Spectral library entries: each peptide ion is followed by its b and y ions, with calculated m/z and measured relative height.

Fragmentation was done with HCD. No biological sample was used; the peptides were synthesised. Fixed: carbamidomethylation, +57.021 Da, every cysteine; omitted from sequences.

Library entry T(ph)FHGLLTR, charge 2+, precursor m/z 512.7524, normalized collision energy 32
175.1190:10.0 y1
276.1666:2.0 y2
348.7112:54.0 y6(2+)
389.2507:5.0 y3
422.2454:8.0 y7(2+)
502.3347:8.0 y4
559.3562:100.0 y5
696.4152:19.0 y6
843.4835:9.0 y7

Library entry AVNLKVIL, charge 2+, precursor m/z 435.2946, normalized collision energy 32
132.1019:95.8 y1
171.1128:89.4 b2
245.1860:31.9 y2
285.1557:48.9 b3
398.2398:31.9 b4
472.3493:38.3 y4
526.3348:17.0 b5
585.4334:25.5 y5
625.4032:100.0 b6
699.4763:48.9 y6
738.4872:61.7 b7

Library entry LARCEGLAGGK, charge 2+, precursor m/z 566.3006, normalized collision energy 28
147.1128:41.0 y1
185.1284:7.0 b2
204.1343:47.0 y2
261.1557:100.0 y3
332.1928:62.0 y4
341.2296:14.0 b3
344.1658:2.0 b6(2+)
400.7078:6.0 b7(2+)
436.2263:2.0 b8(2+)
445.2769:6.0 y5
474.2400:10.0 y9(2+)
501.2602:6.0 b4
509.7585:16.0 y10(2+)
630.3028:27.0 b5
687.3243:14.0 b6
791.3716:25.0 y8
800.4083:58.0 b7
871.4454:81.0 b8
928.4669:49.0 b9
947.4727:2.0 y9
985.4884:61.0 b10

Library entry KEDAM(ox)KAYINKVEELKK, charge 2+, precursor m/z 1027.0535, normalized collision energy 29
147.1128:5.0 y1
258.1448:4.0 b2
275.2078:23.0 y2
373.1718:16.0 b3
388.2918:17.0 y3
444.2089:10.0 b4
517.3344:16.0 y4
591.2443:8.0 b5
646.3770:15.0 y5
719.3392:20.0 b6
745.4454:7.0 y6
768.8900:6.0 b13(2+)
790.3763:12.0 b7
833.4113:15.0 b14(2+)
840.9713:19.0 y14(2+)
873.5404:8.0 y7
889.9533:64.0 b15(2+)
898.4847:27.0 y15(2+)
953.4397:10.0 b8
954.0008:100.0 b16(2+)
963.0060:60.0 y16(2+)
987.5833:23.0 y8
1066.5238:10.0 b9
1100.6674:14.0 y9
1180.5667:7.0 b10
1263.7307:25.0 y10
1308.6616:5.0 b11
1334.7678:32.0 y11
1407.7301:5.0 b12
1462.8628:10.0 y12

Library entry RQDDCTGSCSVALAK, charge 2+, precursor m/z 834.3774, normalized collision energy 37
147.1128:69.0 y1
218.1499:100.0 y2
285.1670:7.0 b2
331.2340:42.0 y3
400.1939:32.0 b3
402.2711:45.0 y4
417.1640:14.0 b7(2+)
460.6800:53.0 b8(2+)
501.3395:3.0 y5
515.2208:72.0 b4
540.6953:9.0 b9(2+)
584.2113:19.0 b10(2+)
588.3715:3.0 y6
633.7455:4.0 b11(2+)
669.2641:8.0 b12(2+)
675.2515:20.0 b5
776.2992:30.0 b6
833.3206:42.0 b7
920.3527:50.0 b8
1080.3833:18.0 b9
1153.5341:4.0 y11
1167.4154:62.0 b10
1266.4838:27.0 b11
1337.5209:70.0 b12
1450.6050:12.0 b13
1521.6421:8.0 b14

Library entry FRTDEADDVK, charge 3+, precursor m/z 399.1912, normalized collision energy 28
147.1128:40.0 y1
238.6212:3.0 y4(2+)
246.1812:88.0 y2
260.6294:20.0 b4(2+)
274.1397:6.0 y5(2+)
304.1768:23.0 b2
325.1506:13.0 b5(2+)
360.6692:3.0 b6(2+)
361.2082:25.0 y3
405.2245:8.0 b3
418.1827:1.0 b7(2+)
476.2351:84.0 y4
520.2514:100.0 b4
524.7489:12.0 y9(2+)
547.2722:59.0 y5
649.2940:91.0 b5
676.3148:9.0 y6
720.3311:10.0 b6
791.3417:2.0 y7
835.3581:4.0 b7
950.3850:3.0 b8

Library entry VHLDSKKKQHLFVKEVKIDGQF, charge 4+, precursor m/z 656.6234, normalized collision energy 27
166.0863:75.0 y1
237.1346:60.7 b2
294.1448:7.1 y2
350.2187:10.7 b3
465.2456:12.5 b4
487.9490:10.7 b12(3+)
520.9718:12.5 b13(3+)
532.2928:7.1 y9(2+)
563.6702:17.9 b14(3+)
601.3436:10.7 b10(2+)
606.6843:8.9 b15(3+)
639.7072:7.1 b16(3+)
657.8857:10.7 b11(2+)
680.3726:5.4 b6
707.3723:8.9 y6
720.1002:5.4 b18(3+)
720.4160:12.5 y18(3+)
731.4199:12.5 b12(2+)
758.4424:12.5 b19(3+)
758.7584:33.9 y19(3+)
777.4496:8.9 b20(3+)
780.9541:16.1 b13(2+)
796.4530:100.0 y20(3+)
806.4407:8.9 y7
808.4676:5.4 b7
820.1358:83.9 b21(3+)
842.1393:5.4 y21(3+)
935.4833:14.3 y8
959.0571:5.4 b16(2+)
1063.5782:5.4 y9

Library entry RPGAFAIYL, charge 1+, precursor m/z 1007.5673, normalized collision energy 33
254.1611:100.0 b2
295.1652:7.0 y2
382.2197:12.0 b4
600.3253:23.0 b6
626.3548:16.0 y5
713.4093:23.0 b7
851.4662:35.0 y8
876.4727:89.0 b8